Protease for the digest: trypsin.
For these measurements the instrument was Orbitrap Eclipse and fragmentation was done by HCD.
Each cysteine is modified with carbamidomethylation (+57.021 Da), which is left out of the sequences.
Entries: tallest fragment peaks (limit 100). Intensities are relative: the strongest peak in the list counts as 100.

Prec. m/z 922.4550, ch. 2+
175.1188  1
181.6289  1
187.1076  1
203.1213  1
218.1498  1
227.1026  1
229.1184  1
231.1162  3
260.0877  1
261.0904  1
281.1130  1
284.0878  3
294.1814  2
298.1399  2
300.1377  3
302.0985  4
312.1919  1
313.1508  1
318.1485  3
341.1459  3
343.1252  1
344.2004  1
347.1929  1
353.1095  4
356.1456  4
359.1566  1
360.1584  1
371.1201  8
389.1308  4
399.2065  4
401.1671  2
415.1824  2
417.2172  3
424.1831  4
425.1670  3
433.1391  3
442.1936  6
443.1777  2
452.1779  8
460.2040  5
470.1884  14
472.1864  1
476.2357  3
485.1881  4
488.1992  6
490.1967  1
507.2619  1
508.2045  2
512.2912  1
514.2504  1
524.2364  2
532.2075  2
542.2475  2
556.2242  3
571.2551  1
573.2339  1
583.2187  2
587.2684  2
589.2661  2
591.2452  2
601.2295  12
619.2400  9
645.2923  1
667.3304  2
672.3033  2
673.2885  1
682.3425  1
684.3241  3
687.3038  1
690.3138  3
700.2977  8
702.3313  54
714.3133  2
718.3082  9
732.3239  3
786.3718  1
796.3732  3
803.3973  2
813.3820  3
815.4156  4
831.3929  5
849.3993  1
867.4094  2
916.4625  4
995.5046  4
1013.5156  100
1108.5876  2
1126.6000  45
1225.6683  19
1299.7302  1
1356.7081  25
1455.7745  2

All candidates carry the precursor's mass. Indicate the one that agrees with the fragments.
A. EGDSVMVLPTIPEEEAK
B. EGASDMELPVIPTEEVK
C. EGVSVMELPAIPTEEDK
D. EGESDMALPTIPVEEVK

Option A. b and y ions with a match: 18 for A, 0 for B, 4 for C and 0 for D.

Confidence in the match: 0.99
Peak labels: 187.11 -> int. SV, 203.12 -> int. VM-CO, 218.15 -> y2+, 227.10 -> int. PE, 231.12 -> int. VM, 260.09 -> int. GDS, 284.09 -> b3-H2O+, 294.18 -> int. LPT-H2O, 300.14 -> int. SVM-H2O, 302.10 -> b3+, 312.19 -> int. LPT, 318.15 -> int. SVM, 344.20 -> int. MVL, 347.19 -> y3+, 356.15 -> int. PEE, 359.16 -> int. GDSV, 371.12 -> b4-H2O+, 389.13 -> b4+, 417.22 -> int. SVMV, 460.20 -> a5+, 470.19 -> b5-H2O+, 476.24 -> y4+, 485.19 -> int. PEEE, 488.20 -> b5+, 507.26 -> y9++, 556.22 -> int. PEEEA, 587.27 -> y5-H2O+, 591.25 -> a6+, 601.23 -> b6-H2O+, 619.24 -> b6+, 667.33 -> int. PTIPEE, 684.32 -> y6-H2O+, 690.31 -> a7+, 700.30 -> b7-H2O+, 702.33 -> y6+, 718.31 -> b7+, 803.40 -> a8+, 813.38 -> b8-H2O+, 815.42 -> y7+, 831.39 -> b8+, 916.46 -> y8+, 995.50 -> y9-H2O+, 1013.52 -> y9+, 1108.59 -> y10-H2O+, 1126.60 -> y10+, 1225.67 -> y11+, 1356.71 -> y12+, 1455.77 -> y13+